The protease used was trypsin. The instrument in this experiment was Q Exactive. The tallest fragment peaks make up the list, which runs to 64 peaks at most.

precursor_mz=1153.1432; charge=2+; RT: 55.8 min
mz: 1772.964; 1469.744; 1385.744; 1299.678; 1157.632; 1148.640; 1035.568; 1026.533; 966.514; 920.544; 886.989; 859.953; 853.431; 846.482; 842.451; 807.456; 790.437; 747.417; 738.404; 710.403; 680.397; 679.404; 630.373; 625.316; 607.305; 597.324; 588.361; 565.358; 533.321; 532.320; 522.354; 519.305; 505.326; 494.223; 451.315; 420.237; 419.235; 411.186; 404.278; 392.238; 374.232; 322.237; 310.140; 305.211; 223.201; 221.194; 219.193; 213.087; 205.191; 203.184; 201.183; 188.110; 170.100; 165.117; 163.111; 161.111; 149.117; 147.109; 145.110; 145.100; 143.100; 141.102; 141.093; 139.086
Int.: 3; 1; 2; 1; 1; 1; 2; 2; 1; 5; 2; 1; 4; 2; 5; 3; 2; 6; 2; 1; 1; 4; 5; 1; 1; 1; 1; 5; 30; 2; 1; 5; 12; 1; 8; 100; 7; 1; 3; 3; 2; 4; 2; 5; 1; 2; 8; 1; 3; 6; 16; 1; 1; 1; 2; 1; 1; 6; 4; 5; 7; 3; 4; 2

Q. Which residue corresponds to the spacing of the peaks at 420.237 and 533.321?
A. The gap amounts to 113.084; the matching residue is leucine or isoleucine (L/I) at residue mass 113.084.

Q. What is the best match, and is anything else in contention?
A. [iTRAQ8plex]-DLPPDTTLLDLQNNK[iTRAQ8plex] (99%)

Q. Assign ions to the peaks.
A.
213.087	internal-PD
305.211	intact tag
310.140	internal-PPD
392.238	a1
411.186	internal-PPDT
420.237	b1
451.315	y1
505.326	a2
533.321	b2
565.358	y2
625.316	internal-PPDTTL
630.373	b3
679.404	y3
790.437	y4-NH3
807.456	y4
842.451	b5
886.989	y13²⁺
920.544	y5
1026.533	b7-H2O
1035.568	y6
1148.640	y7
1157.632	b8
1385.744	b10
1772.964	y13

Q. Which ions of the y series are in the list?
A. y1, y2, y3, y4, y5, y6, y7 and y13.

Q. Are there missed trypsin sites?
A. Missed sites: 0.

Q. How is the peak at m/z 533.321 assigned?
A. m/z 533.321 is labelled b2, which refers to the first 2 residues (DL), charge 1+.

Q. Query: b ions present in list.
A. b1, b2, b3, b5, b8 and b10.